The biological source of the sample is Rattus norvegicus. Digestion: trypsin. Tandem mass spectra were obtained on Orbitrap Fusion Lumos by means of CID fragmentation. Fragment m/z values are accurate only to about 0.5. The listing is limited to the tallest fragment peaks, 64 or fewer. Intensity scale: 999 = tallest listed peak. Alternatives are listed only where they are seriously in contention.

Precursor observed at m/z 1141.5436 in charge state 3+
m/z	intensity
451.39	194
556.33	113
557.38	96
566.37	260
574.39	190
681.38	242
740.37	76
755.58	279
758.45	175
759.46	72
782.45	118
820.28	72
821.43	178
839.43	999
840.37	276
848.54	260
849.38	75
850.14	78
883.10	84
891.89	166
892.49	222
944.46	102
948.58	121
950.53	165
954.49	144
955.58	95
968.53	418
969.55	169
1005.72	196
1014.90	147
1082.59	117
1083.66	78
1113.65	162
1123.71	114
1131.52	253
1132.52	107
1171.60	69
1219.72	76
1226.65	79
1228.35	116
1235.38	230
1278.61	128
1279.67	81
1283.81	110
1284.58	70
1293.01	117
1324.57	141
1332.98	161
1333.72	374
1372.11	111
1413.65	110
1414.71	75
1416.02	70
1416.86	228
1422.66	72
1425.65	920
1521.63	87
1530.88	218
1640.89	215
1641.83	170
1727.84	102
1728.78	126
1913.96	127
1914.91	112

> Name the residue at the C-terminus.
Lysine (K).

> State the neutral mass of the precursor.
Taking the proton mass 1.00728 off the m/z and then multiplying by 3 gives 3421.609 Da.

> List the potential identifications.
1. YTVPLPSPVQDSENLSGESGSFYEGTDDK[+304.2071], probability 99%

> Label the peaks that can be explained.
* 451.39 = y1
* 566.37 = y2
* 681.38 = y3
* 782.45 = y4
* 839.43 = y5
* 968.53 = y6
* 1131.52 = y7
* 1278.61 = y8
* 1422.66 = y10
* 848.54 = y13^2
* 891.89 = y14^2
* 1005.72 = y16^2
* 1113.65 = y18^2
* 1235.38 = y20^2
* 1332.98 = y22^2
* 1425.65 = y24^2
* 574.39 = b5
* 758.45 = b7
* 954.49 = b9
* 1082.59 = b10
* 1413.65 = b13
* 1640.89 = b15
* 1727.84 = b16
* 1913.96 = b18
* 1228.35 = b23^2
* 1293.01 = b24^2
* 1372.11 = b26^2
* 950.53 = y6-H2O
* 883.10 = y14-H2O^2
* 556.33 = b5-H2O
* 740.37 = b7-H2O
* 1283.81 = b24-H2O^2
* 755.58 = y11^2 or b14-H2O^2
* 948.58 = y15^2 or b18-H2O^2
* 759.46 = b7 13C
* 840.37 = y5 13C
* 955.58 = b9 13C
* 969.55 = y6 13C
* 1083.66 = b10 13C
* 1132.52 = y7 13C
* 1279.67 = y8 13C
* 1414.71 = b13 13C
* 1641.83 = b15 13C
* 1728.78 = b16 13C
* 1914.91 = b18 13C

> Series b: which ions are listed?
b5, b7, b9, b10, b13, b15, b16, b18, b23, b24 and b26.

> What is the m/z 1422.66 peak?
m/z 1422.66, ion y10, the last 10 residues (GSFYEGTDDK), charge 1+.